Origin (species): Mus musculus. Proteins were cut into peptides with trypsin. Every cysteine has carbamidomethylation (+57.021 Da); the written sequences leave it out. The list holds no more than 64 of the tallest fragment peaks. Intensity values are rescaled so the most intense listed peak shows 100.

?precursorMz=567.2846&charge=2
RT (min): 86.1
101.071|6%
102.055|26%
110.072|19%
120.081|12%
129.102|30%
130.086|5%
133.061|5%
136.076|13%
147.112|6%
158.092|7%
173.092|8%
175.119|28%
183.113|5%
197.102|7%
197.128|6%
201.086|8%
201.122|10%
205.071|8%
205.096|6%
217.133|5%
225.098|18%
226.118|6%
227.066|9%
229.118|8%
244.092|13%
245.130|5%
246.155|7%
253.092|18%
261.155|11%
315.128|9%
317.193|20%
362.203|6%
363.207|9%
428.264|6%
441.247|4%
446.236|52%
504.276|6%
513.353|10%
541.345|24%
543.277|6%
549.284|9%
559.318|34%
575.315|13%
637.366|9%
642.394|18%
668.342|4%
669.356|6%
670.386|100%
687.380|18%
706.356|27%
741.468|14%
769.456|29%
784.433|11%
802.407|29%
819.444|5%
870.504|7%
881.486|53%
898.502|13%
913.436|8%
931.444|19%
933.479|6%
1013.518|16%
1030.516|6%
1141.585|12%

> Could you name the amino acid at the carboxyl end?
R, that is, arginine.

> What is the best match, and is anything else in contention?
AENIMASLER (0.99)

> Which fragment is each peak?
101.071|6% none
102.055|26% immonium E
110.072|19% none
120.081|12% none
129.102|30% none
130.086|5% none
133.061|5% none
136.076|13% none
147.112|6% none
158.092|7% y1-NH3
173.092|8% a2
175.119|28% y1
183.113|5% none
197.102|7% none
197.128|6% none
201.086|8% b2
201.122|10% none
205.071|8% none
205.096|6% none
217.133|5% none
225.098|18% none
226.118|6% none
227.066|9% none
229.118|8% none
244.092|13% none
245.130|5% none
246.155|7% none
253.092|18% none
261.155|11% none
315.128|9% b3
317.193|20% none
362.203|6% none
363.207|9% none
428.264|6% none
441.247|4% none
446.236|52% none
504.276|6% y4
513.353|10% none
541.345|24% none
543.277|6% none
549.284|9% none
559.318|34% none
575.315|13% y5
637.366|9% none
642.394|18% none
668.342|4% none
669.356|6% none
670.386|100% none
687.380|18% none
706.356|27% y6
741.468|14% none
769.456|29% none
784.433|11% none
802.407|29% y7-NH3
819.444|5% y7
870.504|7% none
881.486|53% none
898.502|13% none
913.436|8% none
931.444|19% none
933.479|6% y8
1013.518|16% none
1030.516|6% none
1141.585|12% none

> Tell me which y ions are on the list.
y1, y4, y5, y6, y7 and y8.

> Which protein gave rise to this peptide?
Dedicator of cytokinesis protein 11 (Dock11, A2AF47), residues 300 to 309.

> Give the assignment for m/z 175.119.
m/z 175.119 is assigned as y1, that is, the last residue (R), charge 1+.

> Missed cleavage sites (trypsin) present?
It has none.